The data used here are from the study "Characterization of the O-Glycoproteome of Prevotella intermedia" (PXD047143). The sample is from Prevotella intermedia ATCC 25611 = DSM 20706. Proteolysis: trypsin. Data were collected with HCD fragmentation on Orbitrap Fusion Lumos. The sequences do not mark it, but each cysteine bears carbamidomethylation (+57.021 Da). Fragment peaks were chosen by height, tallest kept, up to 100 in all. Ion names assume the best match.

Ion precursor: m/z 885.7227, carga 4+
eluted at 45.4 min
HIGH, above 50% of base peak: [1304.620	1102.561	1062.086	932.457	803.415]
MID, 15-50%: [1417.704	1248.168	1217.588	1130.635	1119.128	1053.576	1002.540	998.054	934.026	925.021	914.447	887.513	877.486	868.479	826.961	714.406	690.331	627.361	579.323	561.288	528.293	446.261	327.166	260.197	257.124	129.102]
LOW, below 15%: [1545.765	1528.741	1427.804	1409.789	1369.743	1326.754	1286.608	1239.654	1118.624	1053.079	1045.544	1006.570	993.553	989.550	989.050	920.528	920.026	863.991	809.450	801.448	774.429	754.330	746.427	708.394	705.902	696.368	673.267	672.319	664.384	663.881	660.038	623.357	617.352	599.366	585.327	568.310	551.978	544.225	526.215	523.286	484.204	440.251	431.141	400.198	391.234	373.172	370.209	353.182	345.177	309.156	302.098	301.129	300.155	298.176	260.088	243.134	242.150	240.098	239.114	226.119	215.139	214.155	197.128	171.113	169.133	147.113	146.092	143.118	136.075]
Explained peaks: 129.102 [y1-H2O]; 136.075 [Y immonium]; 143.118 [internal GI-CO]; 147.113 [y1]; 169.133 [internal PV-CO]; 171.113 [internal GI]; 197.128 [internal PV]; 214.155 [internal LQ-CO]; 215.139 [internal TL]; 226.119 [internal PQ]; 242.150 [internal LQ]; 243.134 [internal IE]; 257.124 [internal QQ]; 260.088 [internal SDG]; 260.197 [y2]; 298.176 [internal PVT]; 300.155 [internal GIE]; 301.129 [internal YH]; 302.098 [internal EDG]; 309.156 [internal TPQ-H2O]; 327.166 [internal TPQ]; 370.209 [internal LQQ]; 373.172 [internal ISDG]; 391.234 [b3]; 400.198 [internal VYH]; 431.141 [internal EDGE]; 440.251 [internal DKPV]; 446.261 [y4]; 523.286 [internal PVTPQ]; 528.293 [b4]; 561.288 [y5]; 568.310 [internal PQTLQ]; 585.327 [b15^3]; 599.366 [a5]; 627.361 [b5]; 663.881 [b11^2]; 664.384 [b11^2 13C]; 672.319 [y6-H2O]; 690.331 [y6]; 696.368 [internal PQTLQQ]; 708.394 [b18^3]; 714.406 [b12^2]; 774.429 [b6]; 803.415 [y7]; 826.961 [b14^2]; 868.479 [b15-H2O^2]; 877.486 [b15^2]; 887.513 [b7]; 914.447 [y8-H2O]; 925.021 [b16-H2O^2]; 932.457 [y8]; 934.026 [b16^2]; 989.050 [b17-H2O^2]; 989.550 [b17-NH3^2]; 998.054 [b17^2]; 1002.540 [b8]; 1045.544 [y9]; 1053.079 [b18-H2O^2]; 1053.576 [b18-NH3^2]; 1062.086 [b18^2]; 1102.561 [y10]; 1118.624 [b19^2]; 1119.128 [b19^2 13C]; 1130.635 [b9]; 1217.588 [y11]; 1239.654 [b22-NH3^2]; 1248.168 [b22^2]; 1286.608 [y12-H2O]; 1304.620 [y12]; 1326.754 [b11]; 1409.789 [b12-H2O]; 1417.704 [y13]; 1427.804 [b12]; 1528.741 [y14-NH3]; 1545.765 [y14]
Plausible peptides:
1) KVYHVFLDKPVTPQTLQQISDGIELEDGEIK	99%
Modifications: none
Formula: C160H255N39O51
Theoretical neutral mass: 3538.8559 Da
Precursor mass error: +1.6 ppm
Bond coverage: 25 of 30
Neutral mass: 3538.862 Da